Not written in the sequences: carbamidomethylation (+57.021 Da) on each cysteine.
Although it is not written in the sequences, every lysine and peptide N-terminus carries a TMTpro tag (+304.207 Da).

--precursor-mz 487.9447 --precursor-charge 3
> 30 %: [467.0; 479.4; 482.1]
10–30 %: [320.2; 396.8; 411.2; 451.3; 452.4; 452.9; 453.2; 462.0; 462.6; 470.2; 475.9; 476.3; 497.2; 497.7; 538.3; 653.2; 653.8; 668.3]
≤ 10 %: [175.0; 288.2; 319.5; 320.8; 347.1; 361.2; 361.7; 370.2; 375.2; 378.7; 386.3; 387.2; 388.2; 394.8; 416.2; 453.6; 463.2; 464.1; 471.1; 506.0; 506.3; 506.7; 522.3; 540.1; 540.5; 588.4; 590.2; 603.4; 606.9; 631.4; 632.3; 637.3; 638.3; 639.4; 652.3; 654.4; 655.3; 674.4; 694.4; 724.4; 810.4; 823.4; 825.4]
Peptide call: FNAGETSK
Confidence: confident
Intensity explained: 26%; Bonds covered: 5 of 7; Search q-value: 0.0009; Species: Streptomyces formicae; Measured neutral mass: 1460.812 Da
Annotation:
320.2: y3++
451.3: y1
462.6: b6++
482.1: p-H2O+++
538.3: y2 or a2
637.3: b3
694.4: b4
823.4: b5
825.4: y5

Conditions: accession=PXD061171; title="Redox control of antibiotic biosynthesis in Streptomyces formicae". The analysed material came from Streptomyces formicae. Sample conditions: material: whole-cell biomass; medium: SFM agar; time: 5 days growth. Digestion of the proteins employed trypsin. Instrument: Orbitrap Eclipse (fragmentation by CID). The fragment scans are low resolution (about ±0.5 m/z).